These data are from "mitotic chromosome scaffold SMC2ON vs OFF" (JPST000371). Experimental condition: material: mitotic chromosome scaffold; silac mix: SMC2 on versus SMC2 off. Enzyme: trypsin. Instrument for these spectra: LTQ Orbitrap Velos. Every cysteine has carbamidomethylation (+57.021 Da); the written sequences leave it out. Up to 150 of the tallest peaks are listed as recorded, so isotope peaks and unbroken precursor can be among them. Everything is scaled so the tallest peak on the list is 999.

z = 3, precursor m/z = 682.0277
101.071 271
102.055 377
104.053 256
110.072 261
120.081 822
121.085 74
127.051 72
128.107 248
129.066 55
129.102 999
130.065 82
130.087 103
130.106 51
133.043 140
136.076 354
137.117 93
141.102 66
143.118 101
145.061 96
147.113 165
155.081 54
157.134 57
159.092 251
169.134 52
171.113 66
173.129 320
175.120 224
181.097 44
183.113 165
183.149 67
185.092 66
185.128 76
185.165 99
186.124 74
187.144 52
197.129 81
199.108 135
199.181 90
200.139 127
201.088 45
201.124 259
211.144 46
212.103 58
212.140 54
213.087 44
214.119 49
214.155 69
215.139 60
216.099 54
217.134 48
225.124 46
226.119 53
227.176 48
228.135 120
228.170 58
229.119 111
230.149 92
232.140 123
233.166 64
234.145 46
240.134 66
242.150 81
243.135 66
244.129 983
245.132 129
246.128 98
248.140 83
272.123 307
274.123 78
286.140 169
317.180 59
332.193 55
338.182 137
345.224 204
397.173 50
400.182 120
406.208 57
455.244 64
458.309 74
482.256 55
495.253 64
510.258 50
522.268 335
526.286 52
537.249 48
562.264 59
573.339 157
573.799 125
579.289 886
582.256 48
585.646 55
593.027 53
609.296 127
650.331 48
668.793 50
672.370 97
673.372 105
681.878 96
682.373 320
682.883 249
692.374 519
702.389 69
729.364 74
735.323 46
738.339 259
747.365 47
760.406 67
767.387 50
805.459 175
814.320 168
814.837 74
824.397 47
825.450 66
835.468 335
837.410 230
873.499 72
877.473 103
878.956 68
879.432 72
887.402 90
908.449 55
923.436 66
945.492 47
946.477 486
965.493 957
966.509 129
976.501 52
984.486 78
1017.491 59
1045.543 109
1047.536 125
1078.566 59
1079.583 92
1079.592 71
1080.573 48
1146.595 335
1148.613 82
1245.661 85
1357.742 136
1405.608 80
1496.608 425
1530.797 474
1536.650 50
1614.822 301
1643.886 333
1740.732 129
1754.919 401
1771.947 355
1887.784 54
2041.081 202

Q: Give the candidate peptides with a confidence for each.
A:
1) LSTKPPPNMICLLGPSYR (firm, 99%)

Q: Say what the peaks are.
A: 104.053 (imm(M)) | 133.043 (imm(C(cam))) | 136.076 (imm(Y)) | 173.129 (a2) | 175.120 (y1) | 183.113 (b2-18) | 201.124 (b2) | 317.180 (internal STK) | 338.182 (y2) | 406.208 (internal PPPN) | 522.268 (y4) | 537.249 (internal PPPNM) | 562.264 (y5-17) | 579.289 (y5) | 650.331 (internal PPPNMI) | 692.374 (y6) | 805.459 (y7) | 835.468 (b8) | 965.493 (y8) | 966.509 (b9) | 1078.566 (y9) | 1079.592 (b10) | 1614.822 (y14)

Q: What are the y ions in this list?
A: y1, y2, y4, y5, y6, y7, y8, y9 and y14.

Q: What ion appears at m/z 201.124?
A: It is b2 at m/z 201.124: the first 2 residues (LS), charge 1+.